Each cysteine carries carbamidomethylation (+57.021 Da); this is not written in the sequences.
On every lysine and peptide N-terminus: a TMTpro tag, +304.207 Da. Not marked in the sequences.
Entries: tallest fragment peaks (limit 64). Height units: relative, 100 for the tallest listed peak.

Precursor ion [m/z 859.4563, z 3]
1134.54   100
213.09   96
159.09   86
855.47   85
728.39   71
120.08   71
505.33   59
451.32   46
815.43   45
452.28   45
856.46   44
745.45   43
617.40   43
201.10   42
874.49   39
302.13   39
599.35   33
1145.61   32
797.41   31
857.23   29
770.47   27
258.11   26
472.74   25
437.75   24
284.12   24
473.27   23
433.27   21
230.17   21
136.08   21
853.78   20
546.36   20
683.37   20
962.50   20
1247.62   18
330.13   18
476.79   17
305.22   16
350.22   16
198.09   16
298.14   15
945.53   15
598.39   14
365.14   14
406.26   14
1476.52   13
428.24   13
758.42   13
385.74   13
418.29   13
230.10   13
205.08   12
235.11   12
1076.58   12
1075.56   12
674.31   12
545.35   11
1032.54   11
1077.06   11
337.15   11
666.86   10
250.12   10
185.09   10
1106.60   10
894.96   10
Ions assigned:
451.32: y_1 +K
598.39: y_2 +F
758.42: y_3 +C
855.47: y_4 +P
428.24: y_4++
433.27: b_1 +Q
546.36: b_2 +L
617.40: b_3 +A
745.45: b_4 +Q
874.49: b_5 +E
945.53: b_6 +A
1145.61: b_8 +EA
853.78: parent-NH3+++
330.13: internal EAE
120.08: imm(F)
136.08: imm(Y)
159.09: imm(W)
305.22: cleaved tag
Call: QLAQEAEAWLNYPCFK [very strong, 99%]
Modifications: only the fixed ones
Molecular formula: C106[13C]14H180N24[15N]4O32S
Calculated mass: 2575.3390 Da
Precursor error: +3.1 ppm
Bonds covered: 11 of 15
From protein: 2'-5'-oligoadenylate synthase 1 (OAS1, P00973)
Protein's organism: Homo sapiens
Measured neutral mass: 2575.347 Da
Residues whose order the peaks leave open: E7-A8, W9-Y12

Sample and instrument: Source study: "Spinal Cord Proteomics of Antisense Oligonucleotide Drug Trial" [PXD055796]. This one is from Homo sapiens. The sample: run type: fraction series; material: spinal cord tissue; extract: high-pH reversed-phase peptide fraction; fraction: 06. Digestion protease: trypsin. Mass spectrometer: Orbitrap Astral. Fragmentation method: HCD.